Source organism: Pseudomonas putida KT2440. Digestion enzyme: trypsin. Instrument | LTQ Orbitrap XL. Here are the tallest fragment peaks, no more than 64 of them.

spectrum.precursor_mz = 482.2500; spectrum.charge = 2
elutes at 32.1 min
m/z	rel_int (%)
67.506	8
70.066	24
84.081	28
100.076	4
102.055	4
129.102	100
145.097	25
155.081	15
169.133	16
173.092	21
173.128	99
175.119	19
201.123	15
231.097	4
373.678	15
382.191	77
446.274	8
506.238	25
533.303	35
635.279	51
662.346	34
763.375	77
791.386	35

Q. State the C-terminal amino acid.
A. R, that is, arginine.

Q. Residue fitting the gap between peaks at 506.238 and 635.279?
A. The peaks are 129.041 apart, matching glutamate (E) with residue mass 129.043.

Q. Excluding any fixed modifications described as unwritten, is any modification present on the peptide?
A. No, none to report.

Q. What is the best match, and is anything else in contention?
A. TVKEMAER
Confidence: high

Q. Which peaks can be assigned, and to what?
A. imm. K-NH3 at 84.081; imm. E at 102.055; a2 at 173.128; y1 at 175.119; b2 at 201.123; y6-NH3 2+ at 373.678; y6 2+ at 382.191; y4 at 506.238; y5 at 635.279; y6 at 763.375

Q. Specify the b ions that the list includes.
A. b2.

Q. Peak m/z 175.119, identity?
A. m/z 175.119 is y1: the last residue (R), charge 1+.

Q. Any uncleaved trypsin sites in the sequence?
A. 1 left uncut: after K3.